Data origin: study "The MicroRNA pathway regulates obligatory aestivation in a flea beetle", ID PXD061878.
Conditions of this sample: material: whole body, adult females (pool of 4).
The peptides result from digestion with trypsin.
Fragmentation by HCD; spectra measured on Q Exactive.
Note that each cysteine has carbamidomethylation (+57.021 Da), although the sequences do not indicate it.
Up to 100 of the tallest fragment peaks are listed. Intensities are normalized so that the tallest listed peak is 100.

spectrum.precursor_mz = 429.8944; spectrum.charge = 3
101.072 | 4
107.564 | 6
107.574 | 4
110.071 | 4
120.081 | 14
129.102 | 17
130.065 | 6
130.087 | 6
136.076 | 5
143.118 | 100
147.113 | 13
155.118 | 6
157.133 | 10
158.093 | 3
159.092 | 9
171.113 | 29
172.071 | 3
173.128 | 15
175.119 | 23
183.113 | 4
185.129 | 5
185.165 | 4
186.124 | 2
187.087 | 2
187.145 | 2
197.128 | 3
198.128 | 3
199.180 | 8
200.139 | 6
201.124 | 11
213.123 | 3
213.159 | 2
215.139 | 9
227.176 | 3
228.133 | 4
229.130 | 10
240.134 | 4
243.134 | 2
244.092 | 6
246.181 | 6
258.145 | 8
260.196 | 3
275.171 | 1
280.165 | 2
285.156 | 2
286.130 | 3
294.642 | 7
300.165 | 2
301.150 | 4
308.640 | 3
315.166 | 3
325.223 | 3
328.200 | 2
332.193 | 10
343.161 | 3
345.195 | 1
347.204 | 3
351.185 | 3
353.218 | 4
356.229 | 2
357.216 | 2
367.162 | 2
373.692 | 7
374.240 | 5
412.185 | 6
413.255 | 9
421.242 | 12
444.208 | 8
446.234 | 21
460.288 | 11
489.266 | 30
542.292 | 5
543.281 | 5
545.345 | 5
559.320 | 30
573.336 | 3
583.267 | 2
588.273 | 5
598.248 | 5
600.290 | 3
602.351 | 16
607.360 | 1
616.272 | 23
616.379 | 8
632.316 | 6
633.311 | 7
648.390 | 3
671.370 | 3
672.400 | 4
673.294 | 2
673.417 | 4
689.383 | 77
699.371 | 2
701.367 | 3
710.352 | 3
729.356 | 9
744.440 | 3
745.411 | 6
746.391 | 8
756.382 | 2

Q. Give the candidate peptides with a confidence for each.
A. KGDEWILNGQK
Assignment confidence: 99%

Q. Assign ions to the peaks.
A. Imm-Q at 101.07; y1-H2O at 129.10; y1-NH3 at 130.09; y1 at 147.11; Imm-W at 159.09; b2 at 186.12; y2-NH3 at 258.15; y2 at 275.17; y5^2+ at 280.17; b3 at 301.15; b5^2+ at 308.64; y3-NH3 at 315.17; y3 at 332.19; b4-H2O at 412.19; y4 at 446.23; y5-NH3 at 542.29; y5 at 559.32; a5 at 588.27; b5 at 616.27; y6 at 672.40; b6 at 729.36